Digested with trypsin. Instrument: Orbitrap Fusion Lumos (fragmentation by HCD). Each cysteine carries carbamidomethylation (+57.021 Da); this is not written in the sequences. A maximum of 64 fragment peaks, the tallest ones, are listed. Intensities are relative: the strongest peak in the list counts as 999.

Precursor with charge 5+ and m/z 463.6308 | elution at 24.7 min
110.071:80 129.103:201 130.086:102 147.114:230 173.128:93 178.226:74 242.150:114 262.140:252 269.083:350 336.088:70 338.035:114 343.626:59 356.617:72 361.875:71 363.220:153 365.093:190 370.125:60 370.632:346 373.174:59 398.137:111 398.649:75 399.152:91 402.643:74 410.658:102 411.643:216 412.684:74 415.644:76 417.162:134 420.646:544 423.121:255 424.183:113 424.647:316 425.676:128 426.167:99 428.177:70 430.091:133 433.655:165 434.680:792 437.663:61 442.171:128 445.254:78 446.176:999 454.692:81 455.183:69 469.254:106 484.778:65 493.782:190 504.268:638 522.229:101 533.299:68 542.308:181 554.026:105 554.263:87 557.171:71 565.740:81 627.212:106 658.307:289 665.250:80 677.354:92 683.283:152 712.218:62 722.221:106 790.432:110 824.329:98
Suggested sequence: TPECRPDCKSPPVIAHGQHK
ID confidence: 90%
Elemental formula: C97H156N32O30S2; Monoisotopic mass: 2313.1107 Da; Mass error: +3.0 ppm; Cleavages seen: 7 of 19; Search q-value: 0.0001; Residues whose order the peaks leave open: T1-S10, A15-H16, G17-H19
Fragment assignments:
147.114: y1
469.254: y4
677.354: y6
790.432: y7
445.254: y8^2
493.782: y9^2
542.308: y10^2
361.875: y10^3
129.103: y1-H2O
130.086: y1-NH3
110.071: imm(H)